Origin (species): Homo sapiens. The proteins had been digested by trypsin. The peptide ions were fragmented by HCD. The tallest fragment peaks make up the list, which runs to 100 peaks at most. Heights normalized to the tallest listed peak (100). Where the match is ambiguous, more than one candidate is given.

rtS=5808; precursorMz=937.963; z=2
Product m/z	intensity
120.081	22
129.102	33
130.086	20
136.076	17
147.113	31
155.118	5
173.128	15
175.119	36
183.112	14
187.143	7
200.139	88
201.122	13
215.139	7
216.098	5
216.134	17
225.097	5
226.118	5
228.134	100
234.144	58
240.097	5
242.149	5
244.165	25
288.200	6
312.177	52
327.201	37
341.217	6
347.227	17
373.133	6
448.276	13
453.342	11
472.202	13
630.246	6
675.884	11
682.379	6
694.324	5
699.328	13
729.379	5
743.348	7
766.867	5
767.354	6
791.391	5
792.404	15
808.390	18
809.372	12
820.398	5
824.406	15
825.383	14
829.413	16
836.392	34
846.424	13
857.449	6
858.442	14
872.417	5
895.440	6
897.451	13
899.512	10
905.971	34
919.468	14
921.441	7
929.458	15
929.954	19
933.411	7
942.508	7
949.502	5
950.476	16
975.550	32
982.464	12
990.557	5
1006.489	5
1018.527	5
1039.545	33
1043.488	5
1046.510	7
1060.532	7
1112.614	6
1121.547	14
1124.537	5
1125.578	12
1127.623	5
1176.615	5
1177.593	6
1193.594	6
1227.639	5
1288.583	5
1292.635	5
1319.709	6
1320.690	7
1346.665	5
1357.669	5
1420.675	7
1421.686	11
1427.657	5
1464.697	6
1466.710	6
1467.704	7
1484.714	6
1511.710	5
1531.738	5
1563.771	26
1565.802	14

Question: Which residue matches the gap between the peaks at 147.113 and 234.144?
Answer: The interval measures 87.031 and matches serine (S), residue mass 87.032.

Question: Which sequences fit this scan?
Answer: NIVQEDHPIM[Oxidation]SFTISK
P(correct): 99%

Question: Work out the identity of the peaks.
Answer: 228.13 [b2], 200.14 [a2], 234.14 [y2], 327.20 [b3], 836.39 [b7], 905.97 [precursor-CH4SO++], 129.10 [y1-H2O], 1039.55 [y9], 975.55 [y9-CH4SO], 147.11 [y1], 120.08 [immonium F], 130.09 [y1-NH3], 929.95 [precursor-NH3++ iso1], 808.39 [a7], 347.23 [y3], 216.13 [y2-H2O], 829.41 [y7], 929.46 [precursor-NH3++], 824.41 [y14++], 792.40 [y14-CH4SO++], 173.13 [int. IS-CO], 183.11 [int. IS-H2O], 448.28 [y4], 699.33 [b6], 201.12 [int. IS], 472.20 [int. VQED], 1421.69 [y12 iso1], 187.14 [int. TI-CO], 1420.68 [y12], 215.14 [int. TI], 1046.51 [b9], 942.51 [y8], 682.38 [y6], 341.22 [int. IVQ], 373.13 [int. QED], 1112.61 [y10-CH4SO], 1427.66 [b12], 1227.64 [y11-CH4SO], 1176.62 [y10], 1018.53 [a9]

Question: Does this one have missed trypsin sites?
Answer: No missed cleavages.

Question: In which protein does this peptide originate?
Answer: WD repeat-containing protein 26 (WDR26, Q9H7D7), residues 521 to 536.

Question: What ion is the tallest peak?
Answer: It is b2 at m/z 228.134: the first 2 residues (NI), charge 1+.

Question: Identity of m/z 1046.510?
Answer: mz=1046.510; ion=b9; description=the first 9 residues (NIVQEDHPI), charge 1+